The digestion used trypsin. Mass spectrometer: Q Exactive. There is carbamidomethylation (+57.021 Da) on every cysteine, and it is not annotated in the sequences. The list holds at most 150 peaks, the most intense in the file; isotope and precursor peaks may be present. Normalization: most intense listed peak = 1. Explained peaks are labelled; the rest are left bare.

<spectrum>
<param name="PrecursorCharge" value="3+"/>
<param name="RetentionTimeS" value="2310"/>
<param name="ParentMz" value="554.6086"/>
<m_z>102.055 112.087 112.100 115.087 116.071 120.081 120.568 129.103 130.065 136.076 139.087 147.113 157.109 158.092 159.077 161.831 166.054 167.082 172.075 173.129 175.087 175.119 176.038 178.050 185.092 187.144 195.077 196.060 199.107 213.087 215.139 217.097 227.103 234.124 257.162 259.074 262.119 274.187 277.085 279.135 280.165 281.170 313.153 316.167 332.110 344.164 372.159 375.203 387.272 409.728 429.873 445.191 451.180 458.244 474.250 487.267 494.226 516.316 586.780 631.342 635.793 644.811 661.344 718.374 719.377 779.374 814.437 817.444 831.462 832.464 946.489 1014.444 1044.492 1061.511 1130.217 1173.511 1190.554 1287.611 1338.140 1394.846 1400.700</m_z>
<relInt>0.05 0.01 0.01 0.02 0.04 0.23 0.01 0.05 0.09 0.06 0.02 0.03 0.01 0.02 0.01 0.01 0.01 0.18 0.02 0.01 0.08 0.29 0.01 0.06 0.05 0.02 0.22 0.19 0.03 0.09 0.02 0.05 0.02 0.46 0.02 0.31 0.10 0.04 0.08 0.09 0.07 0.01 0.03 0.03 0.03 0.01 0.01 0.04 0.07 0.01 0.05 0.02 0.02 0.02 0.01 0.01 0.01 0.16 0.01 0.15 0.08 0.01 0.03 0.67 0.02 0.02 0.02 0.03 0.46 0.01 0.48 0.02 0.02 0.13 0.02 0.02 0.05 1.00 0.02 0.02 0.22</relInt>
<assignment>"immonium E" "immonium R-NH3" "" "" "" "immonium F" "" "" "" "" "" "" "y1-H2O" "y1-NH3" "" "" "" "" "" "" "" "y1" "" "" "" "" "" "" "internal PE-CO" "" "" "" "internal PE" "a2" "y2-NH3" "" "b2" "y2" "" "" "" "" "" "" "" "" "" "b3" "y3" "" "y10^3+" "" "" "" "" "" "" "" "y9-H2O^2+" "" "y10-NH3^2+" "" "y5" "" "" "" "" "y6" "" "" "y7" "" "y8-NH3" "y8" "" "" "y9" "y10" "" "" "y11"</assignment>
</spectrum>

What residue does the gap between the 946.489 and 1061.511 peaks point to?
Gap of 115.022 observed, consistent with residue mass 115.027 for aspartate (D).

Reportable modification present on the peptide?
No modifications to list.

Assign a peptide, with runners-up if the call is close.
#1 NFIPEDERNCLVR: 0.99
Apparently also in the isolation window: EM(ox)ISDELVR, 2+, precursor 554.27. Ions: b2 277.085, y4 516.316, y5 631.342, y6 718.374, y7 831.462